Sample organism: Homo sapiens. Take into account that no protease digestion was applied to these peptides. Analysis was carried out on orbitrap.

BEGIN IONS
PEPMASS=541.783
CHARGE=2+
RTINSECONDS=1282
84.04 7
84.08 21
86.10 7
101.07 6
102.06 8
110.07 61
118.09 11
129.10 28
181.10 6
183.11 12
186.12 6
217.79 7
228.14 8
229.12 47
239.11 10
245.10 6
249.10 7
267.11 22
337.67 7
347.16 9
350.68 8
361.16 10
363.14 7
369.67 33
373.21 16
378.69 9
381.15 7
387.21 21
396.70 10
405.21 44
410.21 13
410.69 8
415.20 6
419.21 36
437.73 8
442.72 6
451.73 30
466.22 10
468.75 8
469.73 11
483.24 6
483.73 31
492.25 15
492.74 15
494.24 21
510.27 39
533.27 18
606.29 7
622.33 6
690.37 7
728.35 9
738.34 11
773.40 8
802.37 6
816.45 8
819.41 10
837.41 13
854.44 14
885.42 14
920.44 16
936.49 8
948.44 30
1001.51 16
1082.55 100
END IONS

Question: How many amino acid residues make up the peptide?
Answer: Peptide length = 9 residues.

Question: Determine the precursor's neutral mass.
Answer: First m/z − 1.00728, then × 2: 1081.551 Da.

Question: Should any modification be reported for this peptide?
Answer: No, none.

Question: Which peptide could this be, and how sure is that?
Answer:
  HENIKTNQV (almost certain)

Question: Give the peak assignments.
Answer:
| m/z | ion |
|---|---|
| 84.04 | E-H2O immonium |
| 84.08 | K-NH3 immonium |
| 86.10 | L/I immonium |
| 101.07 | Q immonium |
| 102.06 | E immonium |
| 110.07 | H immonium |
| 118.09 | y1 |
| 228.14 | y2-H2O |
| 229.12 | y2-NH3 |
| 239.11 | a2 |
| 249.10 | b2-H2O |
| 267.11 | b2 |
| 363.14 | b3-H2O |
| 381.15 | b3 |
| 410.21 | b7-H2O++ |
| 419.21 | b7++ |
| 483.24 | b8++ |
| 494.24 | b4 |
| 533.27 | p-NH3++ |
| 622.33 | b5 |
| 816.45 | y7 |
| 819.41 | b7-H2O |
| 837.41 | b7 |
| 948.44 | b8-NH3 |

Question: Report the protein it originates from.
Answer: Nuclear receptor corepressor 1 (NCOR1, O75376), residues 276 to 284.